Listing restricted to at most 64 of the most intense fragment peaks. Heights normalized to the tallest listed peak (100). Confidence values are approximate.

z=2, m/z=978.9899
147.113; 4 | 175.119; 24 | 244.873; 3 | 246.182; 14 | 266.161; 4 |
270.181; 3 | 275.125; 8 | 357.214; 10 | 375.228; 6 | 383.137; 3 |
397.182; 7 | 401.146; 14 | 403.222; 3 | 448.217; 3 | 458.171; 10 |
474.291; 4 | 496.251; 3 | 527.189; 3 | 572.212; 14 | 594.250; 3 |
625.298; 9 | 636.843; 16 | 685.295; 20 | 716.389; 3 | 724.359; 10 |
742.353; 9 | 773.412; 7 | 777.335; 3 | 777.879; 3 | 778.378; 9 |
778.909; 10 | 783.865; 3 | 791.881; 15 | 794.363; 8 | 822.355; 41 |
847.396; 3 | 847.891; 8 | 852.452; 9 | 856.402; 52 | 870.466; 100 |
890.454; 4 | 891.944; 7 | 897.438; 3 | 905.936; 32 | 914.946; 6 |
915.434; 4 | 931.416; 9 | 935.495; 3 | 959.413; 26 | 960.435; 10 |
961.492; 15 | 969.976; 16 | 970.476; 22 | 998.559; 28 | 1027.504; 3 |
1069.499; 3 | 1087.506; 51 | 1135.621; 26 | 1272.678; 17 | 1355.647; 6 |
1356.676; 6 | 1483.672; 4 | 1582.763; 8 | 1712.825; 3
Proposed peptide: C[+39.9949]GSLGNIHHKPGGGQVEVK, probability 70%; or something else, probability 30%
Assignments: 147.11: y1, 246.18: y2, 375.23: y3, 474.29: y4, 716.39: y7, 773.41: y8, 870.47: y9, 998.56: y10, 1135.62: y11, 1272.68: y12, 636.84: y12²⁺, 778.91: y15²⁺, 401.15: b4, 458.17: b5, 572.21: b6, 685.30: b7, 822.36: b8, 959.41: b9, 1087.51: b10, 1483.67: b15, 742.35: b15²⁺, 1582.76: b16, 791.88: b16²⁺, 856.40: b17²⁺, 905.94: b18²⁺, 357.21: y3-H2O, 852.45: y9-H2O, 383.14: b4-H2O, 1069.50: b10-H2O, 847.40: b17-H2O²⁺, 847.89: b17-NH3²⁺, 794.36: a8, 931.42: a9, 969.98: precursor-H2O²⁺, 970.48: precursor-NH3²⁺, 266.16: HK internal, 275.13: HH internal, 397.18: PGGGQ internal, 403.22: HHK internal, 496.25: PGGGQV internal

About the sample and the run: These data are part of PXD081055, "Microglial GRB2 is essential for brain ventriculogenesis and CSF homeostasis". Sample species: Mus musculus. Sample conditions: material: whole brain; genotype: microglia-specific Grb2 knockout (Cx3cr1-Cre Grb2 fl/fl); health: hydrocephalus. Enzymatic digestion was performed using trypsin. The instrument was Q Exactive Plus, and the fragmentation method was HCD.